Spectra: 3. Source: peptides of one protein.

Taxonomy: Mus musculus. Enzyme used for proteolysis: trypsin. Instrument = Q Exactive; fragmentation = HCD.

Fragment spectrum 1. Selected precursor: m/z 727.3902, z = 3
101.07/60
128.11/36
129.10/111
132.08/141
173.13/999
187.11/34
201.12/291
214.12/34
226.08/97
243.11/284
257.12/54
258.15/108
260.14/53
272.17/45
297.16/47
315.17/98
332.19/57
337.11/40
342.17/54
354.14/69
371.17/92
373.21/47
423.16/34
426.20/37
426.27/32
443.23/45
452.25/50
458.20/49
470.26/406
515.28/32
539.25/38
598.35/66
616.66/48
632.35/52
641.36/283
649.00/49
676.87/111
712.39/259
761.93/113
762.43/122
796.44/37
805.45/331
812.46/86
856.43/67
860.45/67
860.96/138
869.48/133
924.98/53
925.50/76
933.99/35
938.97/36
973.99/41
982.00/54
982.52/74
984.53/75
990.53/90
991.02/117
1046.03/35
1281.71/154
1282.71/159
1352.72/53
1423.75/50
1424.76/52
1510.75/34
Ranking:
- TVNQQSVAAPTVKEEKPPEK, 99%
Peak annotations:
imm Q 101.07
y1-H2O 129.10
a2 173.13
y3++ 187.11
b2 201.12
int(VN) 214.12
int(NQ) 243.11
int(QQ) 257.12
y2-H2O 258.15
b3-H2O 297.16
b3 315.17
int(NQQ) 371.17
y3 373.21
b4-NH3 426.20
int(PTVK) 426.27
b4 443.23
y4-H2O 452.25
int(NQQS) 458.20
y4 470.26
int(KEEK) 515.28
y5 598.35
y11-H2O++ 632.35
y11++ 641.36
y12++ 676.87
y13++ 712.39
y14++ 761.93
y14++ M+1 762.43
y15-H2O++ 796.44
y15++ 805.45
y7 856.43
y16-NH3++ 860.96
y16++ 869.48
y17-NH3++ 924.98
y8 984.53
y18++ 990.53
y11 1281.71
y11 M+1 1282.71

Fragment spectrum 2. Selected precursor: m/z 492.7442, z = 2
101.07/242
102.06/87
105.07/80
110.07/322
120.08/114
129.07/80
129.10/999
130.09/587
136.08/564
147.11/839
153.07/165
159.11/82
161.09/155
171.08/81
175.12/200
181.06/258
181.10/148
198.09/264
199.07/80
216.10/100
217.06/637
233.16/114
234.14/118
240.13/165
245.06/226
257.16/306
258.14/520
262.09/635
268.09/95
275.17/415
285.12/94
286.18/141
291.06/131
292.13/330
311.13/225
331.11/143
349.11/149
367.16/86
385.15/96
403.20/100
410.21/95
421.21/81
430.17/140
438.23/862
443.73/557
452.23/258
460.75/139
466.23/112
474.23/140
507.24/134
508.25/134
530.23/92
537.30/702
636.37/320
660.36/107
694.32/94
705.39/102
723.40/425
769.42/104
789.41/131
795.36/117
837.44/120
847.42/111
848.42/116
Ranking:
- M[+15.9949]NSVVYQK, 99%
Peak annotations:
imm Q 101.07
y1-H2O 129.10
y1-NH3 130.09
imm Y 136.08
y1 147.11
b2-CH4SO 198.09
b2-NH3 245.06
y2-H2O 257.16
y2-NH3 258.14
b2 262.09
y2 275.17
b3-CH4SO 285.12
int(SVV) 286.18
int(YQ) 292.13
b3-H2O 331.11
y3-NH3 421.21
b4-H2O 430.17
y3 438.23
prec-CH4SO++ 460.75
b5-NH3 530.23
y4 537.30
y5 636.37
y6-H2O 705.39
y6 723.40
y7 837.44

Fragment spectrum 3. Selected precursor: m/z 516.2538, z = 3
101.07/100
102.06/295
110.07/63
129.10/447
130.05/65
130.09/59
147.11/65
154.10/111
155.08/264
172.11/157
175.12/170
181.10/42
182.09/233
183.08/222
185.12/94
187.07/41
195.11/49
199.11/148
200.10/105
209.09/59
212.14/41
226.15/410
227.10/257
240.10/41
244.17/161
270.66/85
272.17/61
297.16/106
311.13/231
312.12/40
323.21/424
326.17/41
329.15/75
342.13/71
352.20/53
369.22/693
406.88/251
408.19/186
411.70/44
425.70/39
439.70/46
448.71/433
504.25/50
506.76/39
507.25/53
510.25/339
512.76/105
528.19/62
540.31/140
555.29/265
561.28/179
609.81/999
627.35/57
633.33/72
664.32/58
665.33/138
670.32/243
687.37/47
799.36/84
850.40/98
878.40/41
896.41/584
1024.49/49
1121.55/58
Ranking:
- QAEPPKPEDGEPPR, 99%
Peak annotations:
a1 101.07
imm E 102.06
a2 172.11
y1 175.12
b2-H2O 182.09
b2-NH3 183.08
y3++ 185.12
int(GE) 187.07
int(PP) 195.11
int(EP-CO) 199.11
b2 200.10
int(EP-H2O) 209.09
int(PK) 226.15
int(EP) 227.10
y2 272.17
b3-H2O 311.13
b3-NH3 312.12
int(PPK) 323.21
b6++ 326.17
b3 329.15
int(PED) 342.13
y3-NH3 352.20
y3 369.22
y11+++ 406.88
b4-H2O 408.19
y8-H2O++ 439.70
y8++ 448.71
y9-NH3++ 504.25
prec-H2O+++ 510.25
y9++ 512.76
int(PEDGE) 528.19
y5 555.29
y10++ 561.28
y11++ 609.81
b6-H2O 633.33
y12-H2O++ 665.33
y6 670.32
y7 799.36
y8-H2O 878.40
y8 896.41
y10 1121.55

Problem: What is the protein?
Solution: Protein PRRC2C (Prrc2c, Q3TLH4).